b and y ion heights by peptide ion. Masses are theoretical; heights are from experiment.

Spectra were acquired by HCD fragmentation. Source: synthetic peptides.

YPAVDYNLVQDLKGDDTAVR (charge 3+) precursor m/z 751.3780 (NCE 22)
[
1) 175.119 = 66 [y1]
2) 261.123 = 518 [b2]
3) 332.160 = 297 [b3]
4) 431.225 = 437 [y8^2]
5) 431.229 = 437 [b4]
6) 446.272 = 185 [y4]
7) 487.767 = 350 [y9^2]
8) 546.256 = 199 [b5]
9) 561.299 = 110 [y5]
10) 609.310 = 103 [y11^2]
11) 658.844 = 77 [y12^2]
12) 772.407 = 206 [y14^2]
13) 788.904 = 432 [b14^2]
14) 846.417 = 142 [b15^2]
15) 853.939 = 334 [y15^2]
16) 861.442 = 134 [y8]
17) 903.931 = 126 [b16^2]
18) 911.453 = 1000 [y16^2]
19) 936.446 = 76 [b8]
20) 960.987 = 481 [y17^2]
21) 996.505 = 961 [y18^2]
22) 1045.032 = 94 [y19^2]
23) 1278.600 = 184 [b11]
24) 1391.684 = 66 [b12]
]

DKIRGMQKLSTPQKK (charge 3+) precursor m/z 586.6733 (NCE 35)
[
1) 147.113 = 1000 [y1]
2) 244.129 = 397 [b2]
3) 257.161 = 109 [b4^2]
4) 275.208 = 342 [y2]
5) 479.269 = 255 [b8^2]
6) 500.319 = 345 [y4]
7) 535.811 = 522 [b9^2]
8) 601.367 = 100 [y5]
9) 629.850 = 124 [b11^2]
10) 678.377 = 350 [b12^2]
11) 688.399 = 419 [y6]
12) 701.376 = 188 [b6]
13) 801.483 = 340 [y7]
14) 806.454 = 167 [b14^2]
15) 829.435 = 288 [b7]
16) 957.530 = 111 [b8]
]

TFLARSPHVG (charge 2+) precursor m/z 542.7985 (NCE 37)
[
1) 175.108 = 165 [y2]
2) 249.123 = 663 [b2]
3) 312.167 = 114 [y3]
4) 338.692 = 121 [b6^2]
5) 362.207 = 109 [b3]
6) 387.219 = 77 [b7^2]
7) 409.219 = 90 [y4]
8) 418.741 = 54 [y8^2]
9) 433.245 = 60 [b4]
10) 455.748 = 617 [b8^2]
11) 492.275 = 125 [y9^2]
12) 496.251 = 40 [y5]
13) 505.283 = 45 [b9^2]
14) 589.346 = 125 [b5]
15) 652.353 = 122 [y6]
16) 676.378 = 355 [b6]
17) 723.390 = 475 [y7]
18) 773.430 = 65 [b7]
19) 836.474 = 1000 [y8]
20) 910.489 = 732 [b8]
21) 983.542 = 81 [y9]
]

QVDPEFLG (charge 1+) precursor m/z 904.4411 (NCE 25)
[
1) 189.123 = 10 [y2]
2) 228.134 = 36 [b2]
3) 336.192 = 78 [y3]
4) 343.161 = 131 [b3]
5) 440.214 = 17 [b4]
6) 465.234 = 14 [y4]
7) 562.287 = 1000 [y5]
8) 569.257 = 206 [b5]
9) 677.314 = 233 [y6]
10) 716.325 = 504 [b6]
11) 776.383 = 6 [y7]
12) 829.409 = 647 [b7]
]

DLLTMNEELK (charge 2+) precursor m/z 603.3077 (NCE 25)
[
1) 147.113 = 52 [y1]
2) 229.118 = 758 [b2]
3) 260.197 = 48 [y2]
4) 342.202 = 187 [b3]
5) 382.186 = 8 [y6^2]
6) 389.239 = 23 [y3]
7) 432.710 = 17 [y7^2]
8) 443.250 = 96 [b4]
9) 489.252 = 222 [y8^2]
10) 518.282 = 30 [y4]
11) 545.794 = 6 [y9^2]
12) 574.291 = 5 [b5]
13) 632.325 = 144 [y5]
14) 688.333 = 3 [b6]
15) 763.365 = 377 [y6]
16) 817.376 = 4 [b7]
17) 864.413 = 1000 [y7]
18) 946.419 = 5 [b8]
19) 977.497 = 482 [y8]
20) 1059.503 = 4 [b9]
]

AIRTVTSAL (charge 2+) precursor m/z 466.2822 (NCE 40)
[
1) 132.102 = 1000 [y1]
2) 185.128 = 63 [b2]
3) 203.139 = 230 [y2]
4) 341.230 = 188 [b3]
5) 442.277 = 143 [b4]
6) 541.346 = 174 [b5]
7) 642.393 = 148 [b6]
8) 729.425 = 487 [b7]
9) 747.436 = 46 [y7]
10) 800.462 = 151 [b8]
]

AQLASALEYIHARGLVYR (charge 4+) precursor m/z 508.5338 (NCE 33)
[
1) 175.119 = 224 [y1]
2) 200.103 = 652 [b2]
3) 313.187 = 125 [b3]
4) 417.751 = 62 [y7^2]
5) 471.256 = 79 [b5]
6) 486.280 = 312 [y8^2]
7) 497.281 = 124 [y12^3]
8) 520.960 = 109 [y13^3]
9) 542.822 = 266 [y9^2]
10) 549.970 = 85 [y14^3]
11) 624.354 = 840 [y10^2]
12) 688.875 = 1000 [y11^2]
13) 745.417 = 675 [y12^2]
14) 780.936 = 393 [y13^2]
15) 824.452 = 847 [y14^2]
16) 859.970 = 378 [y15^2]
]

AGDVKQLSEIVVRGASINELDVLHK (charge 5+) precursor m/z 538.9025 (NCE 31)
[
1) 129.066 = 263 [b2]
2) 147.113 = 168 [y1]
3) 242.150 = 39 [y6^3]
4) 244.093 = 343 [b3]
5) 248.666 = 45 [y4^2]
6) 284.172 = 468 [y2]
7) 300.161 = 39 [b6^2]
8) 306.179 = 44 [y5^2]
9) 343.161 = 99 [b4]
10) 362.721 = 144 [y6^2]
11) 397.256 = 240 [y3]
12) 400.219 = 44 [b8^2]
13) 427.243 = 42 [y7^2]
14) 464.740 = 37 [b9^2]
15) 471.256 = 145 [b5]
16) 484.264 = 138 [y8^2]
17) 484.604 = 17 [y13^3]
18) 496.324 = 282 [y4]
19) 517.626 = 22 [y14^3]
20) 521.282 = 62 [b10^2]
21) 550.649 = 69 [y15^3]
22) 570.817 = 32 [b11^2]
23) 575.328 = 18 [b17^3]
24) 588.344 = 97 [y16^3]
25) 599.315 = 441 [b6]
26) 611.351 = 1000 [y5]
27) 620.351 = 35 [b12^2]
28) 656.357 = 35 [b19^3]
29) 660.369 = 29 [y18^3]
30) 698.401 = 122 [b13^2]
31) 712.399 = 132 [b7]
32) 724.435 = 469 [y6]
33) 726.912 = 60 [b14^2]
34) 762.431 = 62 [b15^2]
35) 765.417 = 21 [b22^3]
36) 775.936 = 109 [y14^2]
37) 799.431 = 84 [b8]
38) 805.947 = 185 [b16^2]
39) 816.471 = 20 [y22^3]
40) 825.470 = 232 [y15^2]
41) 853.478 = 289 [y7]
42) 862.489 = 86 [b17^2]
43) 882.012 = 125 [y16^2]
44) 919.510 = 68 [b18^2]
45) 928.473 = 127 [b9]
46) 946.534 = 55 [y17^2]
47) 967.521 = 217 [y8]
48) 990.050 = 53 [y18^2]
49) 1040.573 = 31 [b20^2]
50) 1041.557 = 22 [b10]
51) 1046.592 = 20 [y19^2]
]

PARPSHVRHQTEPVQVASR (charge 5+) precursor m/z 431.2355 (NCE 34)
[
1) 175.119 = 440 [y1]
2) 262.151 = 224 [y2]
3) 333.188 = 861 [y3]
4) 389.548 = 335 [b10^3]
5) 417.886 = 179 [y11^3]
6) 423.230 = 368 [b11^3]
7) 432.257 = 854 [y4]
8) 451.259 = 203 [b8^2]
9) 466.245 = 762 [b12^3]
10) 498.596 = 942 [b13^3]
11) 519.789 = 449 [b9^2]
12) 560.315 = 362 [y5]
13) 583.818 = 336 [b10^2]
14) 634.342 = 127 [b11^2]
15) 698.863 = 1000 [b12^2]
16) 747.390 = 73 [b13^2]
17) 796.924 = 145 [b14^2]
]

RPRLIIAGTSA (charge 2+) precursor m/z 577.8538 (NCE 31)
[
1) 177.087 = 1000 [y2]
2) 254.161 = 357 [b2]
3) 278.135 = 168 [y3]
4) 318.719 = 116 [b5^2]
5) 335.156 = 59 [y4]
6) 375.261 = 299 [b6^2]
7) 406.193 = 129 [y5]
8) 410.262 = 119 [b3]
9) 410.779 = 316 [b7^2]
10) 439.290 = 302 [b8^2]
11) 489.814 = 803 [b9^2]
12) 523.346 = 48 [b4]
13) 533.330 = 978 [b10^2]
14) 636.430 = 76 [b5]
15) 749.514 = 69 [b6]
16) 820.552 = 106 [b7]
17) 877.573 = 111 [b8]
18) 998.599 = 570 [y10]
]

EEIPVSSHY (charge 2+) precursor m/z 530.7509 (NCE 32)
[
1) 182.081 = 26 [y1]
2) 259.092 = 803 [b2]
3) 319.140 = 285 [y2]
4) 345.166 = 639 [y6^2]
5) 372.177 = 31 [b3]
6) 401.708 = 23 [y7^2]
7) 406.172 = 104 [y3]
8) 493.204 = 374 [y4]
9) 592.273 = 170 [y5]
10) 689.325 = 1000 [y6]
11) 802.409 = 77 [y7]
12) 931.452 = 4 [y8]
]

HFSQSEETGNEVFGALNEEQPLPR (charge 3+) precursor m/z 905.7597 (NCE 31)
[
1) 175.119 = 119 [y1]
2) 272.172 = 767 [y2]
3) 285.135 = 198 [b2]
4) 372.167 = 47 [b3]
5) 423.175 = 23 [b7^2]
6) 473.699 = 60 [b8^2]
7) 482.309 = 1000 [y4]
8) 502.209 = 21 [b9^2]
9) 548.293 = 23 [y9^2]
10) 559.231 = 68 [b10^2]
11) 587.257 = 72 [b5]
12) 610.367 = 321 [y5]
13) 623.752 = 880 [b11^2]
14) 673.286 = 81 [b12^2]
15) 685.857 = 31 [y12^2]
16) 716.300 = 133 [b6]
17) 739.410 = 348 [y6]
18) 746.821 = 22 [b13^2]
19) 775.331 = 78 [b14^2]
20) 810.850 = 24 [b15^2]
21) 845.342 = 276 [b7]
22) 868.452 = 224 [y7]
23) 946.390 = 153 [b8]
24) 982.495 = 638 [y8]
25) 1003.412 = 122 [b9]
26) 1095.579 = 305 [y9]
27) 1117.454 = 165 [b10]
28) 1166.616 = 109 [y10]
29) 1222.554 = 41 [b22^2]
30) 1223.638 = 467 [y11]
31) 1246.497 = 404 [b11]
32) 1345.566 = 291 [b12]
33) 1370.706 = 483 [y12]
34) 1469.775 = 49 [y13]
35) 1492.634 = 88 [b13]
36) 1549.655 = 37 [b14]
37) 1598.817 = 23 [y14]
38) 1620.693 = 51 [b15]
39) 1733.777 = 30 [b16]
]